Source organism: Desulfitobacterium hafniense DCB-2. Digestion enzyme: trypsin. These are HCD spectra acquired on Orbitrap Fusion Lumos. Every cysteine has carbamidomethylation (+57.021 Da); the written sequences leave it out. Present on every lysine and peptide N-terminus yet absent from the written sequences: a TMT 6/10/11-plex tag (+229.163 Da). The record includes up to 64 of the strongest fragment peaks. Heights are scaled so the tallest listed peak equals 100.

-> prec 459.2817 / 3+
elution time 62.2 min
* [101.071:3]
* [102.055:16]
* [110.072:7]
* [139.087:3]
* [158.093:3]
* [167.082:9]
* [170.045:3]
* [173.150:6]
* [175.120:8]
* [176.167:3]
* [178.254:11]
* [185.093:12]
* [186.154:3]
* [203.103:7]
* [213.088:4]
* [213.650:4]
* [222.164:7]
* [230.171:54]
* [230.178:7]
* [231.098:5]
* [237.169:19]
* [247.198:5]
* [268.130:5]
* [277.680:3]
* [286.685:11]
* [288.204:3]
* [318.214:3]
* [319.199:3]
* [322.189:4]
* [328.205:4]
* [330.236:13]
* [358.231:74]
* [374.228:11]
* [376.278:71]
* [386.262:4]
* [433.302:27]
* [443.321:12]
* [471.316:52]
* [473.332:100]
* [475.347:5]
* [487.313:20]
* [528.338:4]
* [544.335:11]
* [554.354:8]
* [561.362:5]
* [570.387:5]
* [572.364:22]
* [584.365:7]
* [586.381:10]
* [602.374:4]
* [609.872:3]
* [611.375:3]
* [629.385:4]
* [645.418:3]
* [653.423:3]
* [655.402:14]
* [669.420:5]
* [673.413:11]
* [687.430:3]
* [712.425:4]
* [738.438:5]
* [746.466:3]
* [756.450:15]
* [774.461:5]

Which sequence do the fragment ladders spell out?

Precursor at m/z 459.2817 and 3+, hence neutral mass 1374.823 Da.

y ladder as read from the C-terminus, with water plus a proton (19.018) as the base:
y1 376.278: +357.260 = K(+229.16)
y2 473.332: +97.054 = P
y3 602.374: +129.042 = E
Step from the final y ion to the whole peptide (MH+): 773.46 = a gap (residues unknown)

Take a proton (1.007) as the start and read the b series from the N-terminus:
b1 358.231: +357.224 = Q with the terminal +229.16
b2 471.316: +113.085 = L/I
b3 572.364: +101.048 = T
b4 673.413: +101.049 = T
b5 774.461: +101.048 = T
The gap from the last b ion to the whole peptide (MH+, less water) is 583.36, which corresponds to a gap (residues unknown)

QITTTEPK matches; calculated mass 1374.812 Da. These steps cannot tell L from I.

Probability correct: 99%
What each peak is: y2+ 473.332; b1+ 358.231; y1+ 376.278; cleaved tag 230.171; b2+ 471.316; b3+ 572.364; y2++ 237.169; imm. E 102.055; b5-H2O+ 756.450; b4-H2O+ 655.402; a1+ 330.236; TT-H2O internal 185.093; a2+ 443.321; b4+ 673.413; b3-H2O+ 554.354; TT internal 203.103; y3-H2O+ 584.365; TE internal 231.098; b5+ 774.461; TE-H2O internal 213.088; y3+ 602.374; a4+ 645.418; imm. Q 101.071; a5+ 746.466